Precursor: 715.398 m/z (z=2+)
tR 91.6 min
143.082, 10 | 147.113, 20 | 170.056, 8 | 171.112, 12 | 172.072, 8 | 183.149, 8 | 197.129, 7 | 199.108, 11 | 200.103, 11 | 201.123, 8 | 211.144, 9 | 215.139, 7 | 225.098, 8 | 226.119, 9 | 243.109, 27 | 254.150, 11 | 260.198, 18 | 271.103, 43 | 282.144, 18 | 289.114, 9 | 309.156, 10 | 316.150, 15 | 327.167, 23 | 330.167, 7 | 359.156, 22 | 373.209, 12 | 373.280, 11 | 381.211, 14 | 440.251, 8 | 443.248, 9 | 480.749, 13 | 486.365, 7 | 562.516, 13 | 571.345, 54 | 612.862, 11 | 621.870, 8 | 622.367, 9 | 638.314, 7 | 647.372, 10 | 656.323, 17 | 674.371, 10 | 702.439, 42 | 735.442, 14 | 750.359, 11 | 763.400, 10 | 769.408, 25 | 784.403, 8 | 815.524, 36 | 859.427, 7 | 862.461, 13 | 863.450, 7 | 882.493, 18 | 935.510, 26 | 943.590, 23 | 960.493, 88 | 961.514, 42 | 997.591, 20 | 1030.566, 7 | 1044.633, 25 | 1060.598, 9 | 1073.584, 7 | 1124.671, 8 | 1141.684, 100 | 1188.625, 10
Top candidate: (+43.01)-GSTPTQISEIIIK (high)
Modified residues: carbamylation on the N-terminus; Molecular formula: C62H108N16O22; Calculated mass: 1428.7824 Da; Share of listed intensity explained: 45%; Bond coverage: 10 of 12; Observed mass: 1428.781 Da; Stretches of unproven order: G1-S2, S8-E9
Fragment matches:
- y10, 1141.684
- y10²⁺, 571.345
- b3-H2O, 271.103
- y6, 702.439
- y7, 815.524
- y9, 1044.633
- int(PTQ), 327.167
- y8, 943.590
- y1, 147.113
- y2, 260.198
- int(PTQISE), 656.323
- y3, 373.280
- y11-H2O²⁺, 612.862
- int(PTQ-H2O), 309.156
- b3, 289.114
- int(ISEI), 443.248
- y11²⁺ M+1, 622.367
- b2-H2O, 170.056
- int(PTQI), 440.251
- y11²⁺, 621.870
- int(ISE), 330.167
- y4, 486.365

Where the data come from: The sample under study is from Homo sapiens. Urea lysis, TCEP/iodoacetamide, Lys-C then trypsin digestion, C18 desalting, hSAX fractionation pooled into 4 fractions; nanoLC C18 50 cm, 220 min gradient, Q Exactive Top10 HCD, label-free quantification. Recorded for this sample: strain: NB4; material: cells; medium: RPMI-1640; method: label-free nanoLC-MS/MS, Q Exactive, Top10 HCD. Cleaved with trypsin. Fragmentation: HCD.